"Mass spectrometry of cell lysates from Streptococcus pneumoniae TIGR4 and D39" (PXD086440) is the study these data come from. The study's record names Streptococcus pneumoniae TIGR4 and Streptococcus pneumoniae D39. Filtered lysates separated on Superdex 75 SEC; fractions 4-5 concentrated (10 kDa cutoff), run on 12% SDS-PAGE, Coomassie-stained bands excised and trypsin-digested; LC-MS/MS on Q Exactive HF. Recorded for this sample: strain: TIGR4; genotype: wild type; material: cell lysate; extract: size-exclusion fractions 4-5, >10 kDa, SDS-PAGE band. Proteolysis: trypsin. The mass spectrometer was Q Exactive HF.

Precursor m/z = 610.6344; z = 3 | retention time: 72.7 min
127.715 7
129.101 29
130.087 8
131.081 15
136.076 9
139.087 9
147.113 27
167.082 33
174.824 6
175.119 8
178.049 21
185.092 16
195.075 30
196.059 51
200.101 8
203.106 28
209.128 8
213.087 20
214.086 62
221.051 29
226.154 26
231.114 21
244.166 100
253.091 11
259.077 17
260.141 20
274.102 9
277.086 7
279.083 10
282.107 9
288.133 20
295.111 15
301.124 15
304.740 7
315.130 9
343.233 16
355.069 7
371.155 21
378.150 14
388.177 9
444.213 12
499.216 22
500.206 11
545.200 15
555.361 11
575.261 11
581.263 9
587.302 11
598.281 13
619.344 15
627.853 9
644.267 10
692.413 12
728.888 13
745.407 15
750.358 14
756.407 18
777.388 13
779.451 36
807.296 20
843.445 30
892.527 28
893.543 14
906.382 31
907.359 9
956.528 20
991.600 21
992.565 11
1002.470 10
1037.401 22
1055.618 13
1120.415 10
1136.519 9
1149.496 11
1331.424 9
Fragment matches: 175.119 (y1) | 213.087 (b2-64) | 259.077 (b2-18) | 277.086 (b2) | 555.361 (y5-64) | 619.344 (y11-17(2+)) | 627.853 (y11(2+)) | 728.888 (y13(2+)) | 756.407 (y6) | 779.451 (y7-64) | 843.445 (y7) | 956.528 (y8) | 991.600 (y9-64) | 1055.618 (y9)
Peptide: EM(ox)PSDAQVISHALM(ox)LR
Certainty: 90%
Alternative assignments: none close
Modified residues: oxidation on M2 and oxidation on M14; Molecular formula: C76H128N22O26S2; Calculated monoisotopic mass: 1828.8812 Da; Precursor mass error: +0.1 ppm; From protein: Proline--tRNA ligase (proS, Q04MI4); Taxon: Streptococcus pneumoniae; Stretches of unproven order: E1-M2, S4-D5, A6-Q7, H11-L15